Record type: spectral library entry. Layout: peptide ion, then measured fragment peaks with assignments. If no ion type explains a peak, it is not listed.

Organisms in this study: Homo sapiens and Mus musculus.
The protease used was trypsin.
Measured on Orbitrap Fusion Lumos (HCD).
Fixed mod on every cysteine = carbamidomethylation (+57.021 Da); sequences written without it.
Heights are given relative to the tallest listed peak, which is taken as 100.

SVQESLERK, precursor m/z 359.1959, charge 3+
<pre>
* 147.113|15 y(1)+
* 159.113|100 a(2)+
* 187.108|8 b(2)+
* 228.134|2 int. VQ
* 230.114|6 int. QE-CO
* 240.098|5 int. QE-H2O
* 258.109|4 int. QE
* 273.174|3 y(4)++
* 286.151|2 int. ER
* 286.187|3 y(2)-NH3+
* 303.214|13 y(2)+
* 316.690|10 y(5)++
* 372.207|4 y(6)-H2O++
* 414.246|5 y(3)-H2O+
* 415.230|3 y(3)-NH3+
* 432.256|22 y(3)+
* 436.235|35 y(7)-H2O++
* 436.729|38 y(7)-NH3++
* 445.240|3 y(7)++
* 486.265|3 y(8)-NH3++
* 545.341|12 y(4)+
* 614.362|3 y(5)-H2O+
* 615.348|3 y(5)-NH3+
* 632.372|37 y(5)+
* 743.403|2 y(6)-H2O+
* 761.414|13 y(6)+
</pre>
Confidence: 0.99